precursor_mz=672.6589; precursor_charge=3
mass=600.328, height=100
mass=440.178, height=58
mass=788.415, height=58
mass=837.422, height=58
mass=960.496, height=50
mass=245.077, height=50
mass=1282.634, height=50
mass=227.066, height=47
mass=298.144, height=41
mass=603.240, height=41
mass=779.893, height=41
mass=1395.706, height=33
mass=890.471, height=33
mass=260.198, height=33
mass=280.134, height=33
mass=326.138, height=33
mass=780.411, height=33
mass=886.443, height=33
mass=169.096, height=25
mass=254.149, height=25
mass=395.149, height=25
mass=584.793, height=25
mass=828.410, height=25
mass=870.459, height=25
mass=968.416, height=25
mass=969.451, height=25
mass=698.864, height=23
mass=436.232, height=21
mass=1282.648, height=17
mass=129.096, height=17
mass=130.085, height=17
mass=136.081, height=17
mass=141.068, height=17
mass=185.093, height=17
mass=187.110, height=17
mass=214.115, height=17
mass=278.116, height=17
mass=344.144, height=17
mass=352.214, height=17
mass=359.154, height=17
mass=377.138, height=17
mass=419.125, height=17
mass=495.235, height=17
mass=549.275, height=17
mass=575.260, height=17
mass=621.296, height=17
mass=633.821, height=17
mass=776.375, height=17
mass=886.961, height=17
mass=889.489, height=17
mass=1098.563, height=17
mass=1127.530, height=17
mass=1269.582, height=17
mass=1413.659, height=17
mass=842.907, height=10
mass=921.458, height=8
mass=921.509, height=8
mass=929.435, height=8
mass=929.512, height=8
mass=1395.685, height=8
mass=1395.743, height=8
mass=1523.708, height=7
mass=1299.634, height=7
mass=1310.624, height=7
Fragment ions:
260.198,y2
600.328,y6
788.415,y8
960.496,y10
549.275,y11++
584.793,y12++
1282.634,y13
1395.706,y14
779.893,y15++
886.443,y17++
245.077,b2
344.144,b3
1127.530,b10
130.085,y1-NH3
436.232,y9-H2O++
828.410,y16-NH3++
227.066,b2-H2O
326.138,b3-H2O
440.178,b4-H2O
603.240,b5-H2O
169.096,int PA
Hits:
1) EDVNYINAHATSTPAGDIK	50%
2) EDVNYINAHATSTPAGDLK	50%
Leucine and isoleucine cannot be told apart here.
Observed mass: 2014.955 Da

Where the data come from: Origin (species): Cicer arietinum. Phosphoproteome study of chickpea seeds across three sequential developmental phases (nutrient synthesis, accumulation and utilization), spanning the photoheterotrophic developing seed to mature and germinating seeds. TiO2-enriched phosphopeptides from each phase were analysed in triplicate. Proteolytic enzyme: trypsin. The mass spectrometer used for acquisition was TripleTOF 6600.